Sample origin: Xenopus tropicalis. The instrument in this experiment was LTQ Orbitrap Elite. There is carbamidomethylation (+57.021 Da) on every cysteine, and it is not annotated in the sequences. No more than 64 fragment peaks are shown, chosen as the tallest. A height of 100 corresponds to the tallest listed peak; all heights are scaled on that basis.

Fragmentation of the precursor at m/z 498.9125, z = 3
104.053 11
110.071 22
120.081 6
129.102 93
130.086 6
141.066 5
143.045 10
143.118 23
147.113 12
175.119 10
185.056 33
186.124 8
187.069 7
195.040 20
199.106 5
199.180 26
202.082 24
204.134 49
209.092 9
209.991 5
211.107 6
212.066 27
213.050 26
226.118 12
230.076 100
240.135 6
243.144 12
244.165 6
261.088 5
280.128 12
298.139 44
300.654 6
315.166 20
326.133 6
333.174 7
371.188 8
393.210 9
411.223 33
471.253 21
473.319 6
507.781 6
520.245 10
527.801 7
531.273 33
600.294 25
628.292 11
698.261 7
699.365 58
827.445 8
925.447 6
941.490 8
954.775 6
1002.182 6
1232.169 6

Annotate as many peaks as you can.
147.113	y1
204.134	y2
333.174	y3
531.273	y5
698.261	y6
925.447	y8
520.245	y9 2+
230.076	b2
129.102	y1-H2O
130.086	y1-NH3
186.124	y2-H2O
600.294	y6-H3PO4
300.654	y6-H3PO4 2+
699.365	y7-H3PO4
827.445	y8-H3PO4
941.490	y9-H3PO4
471.253	y9-H3PO4 2+
527.801	y10-H3PO4 2+
212.066	b2-H2O
213.050	b2-NH3
326.133	b3-NH3
202.082	a2
315.166	a3
187.069	int. EG
199.106	int. PT
243.144	int. NK

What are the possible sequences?
* DNLLNKVS[Phospho]PTEGK (confidence 0.99)

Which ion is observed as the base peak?
The peak at m/z 230.076 comes from b2, that is, the first 2 residues (DN), charge 1+.

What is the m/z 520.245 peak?
The ion observed at m/z 520.245 is y9 2+. It represents the last 9 residues (NKVSPTEGK), charge 2+.

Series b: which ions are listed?
b2.